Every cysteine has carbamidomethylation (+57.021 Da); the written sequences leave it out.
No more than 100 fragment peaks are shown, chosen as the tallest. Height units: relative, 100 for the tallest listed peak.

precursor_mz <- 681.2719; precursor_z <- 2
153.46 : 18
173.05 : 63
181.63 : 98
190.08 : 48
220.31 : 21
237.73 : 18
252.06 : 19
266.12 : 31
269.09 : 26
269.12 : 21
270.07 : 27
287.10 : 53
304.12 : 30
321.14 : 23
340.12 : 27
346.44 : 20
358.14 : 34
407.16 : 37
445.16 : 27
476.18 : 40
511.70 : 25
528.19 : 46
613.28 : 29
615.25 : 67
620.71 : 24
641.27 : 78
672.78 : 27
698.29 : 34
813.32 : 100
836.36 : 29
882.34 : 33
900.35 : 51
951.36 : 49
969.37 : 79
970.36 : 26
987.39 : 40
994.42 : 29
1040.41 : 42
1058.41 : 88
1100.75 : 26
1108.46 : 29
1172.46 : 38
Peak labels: 190.08 = y2, 304.12 = y3, 266.12 = b2, 528.19 = b4, 641.27 = b5, 698.29 = b6, 813.32 = b7, 407.16 = b7^2+, 900.35 = b8, 987.39 = b9, 1058.41 = b10, 1172.46 = b11, 615.25 = b12^2+, 173.05 = y2-NH3, 287.10 = y3-NH3, 358.14 = y4-NH3, 445.16 = y5-NH3, 882.34 = b8-H2O, 969.37 = b9-H2O, 970.36 = b9-NH3, 994.42 = b10-CH4SO, 1040.41 = b10-H2O, 1108.46 = b11-CH4SO, 613.28 = a5
Match: HQM[Oxidation]DLGDSSANGN - 99%
Modified residues: oxidation on M3
Elemental formula: C51H80N18O24S
Explained intensity: 68%
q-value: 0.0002
Protein's organism: Saccharomyces cerevisiae
Neutral mass: 1360.529 Da
Peptide ends: one end was not made by the enzyme

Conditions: Origin (species): Saccharomyces cerevisiae. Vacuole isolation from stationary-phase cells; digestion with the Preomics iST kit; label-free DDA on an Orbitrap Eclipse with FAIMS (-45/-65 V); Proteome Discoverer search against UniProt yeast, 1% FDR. The sample: strain: BY4741; material: isolated vacuoles; genotype: wild type; time: stationary phase. Digestion enzyme: trypsin. Tandem mass spectra were obtained on Orbitrap Eclipse by means of HCD fragmentation.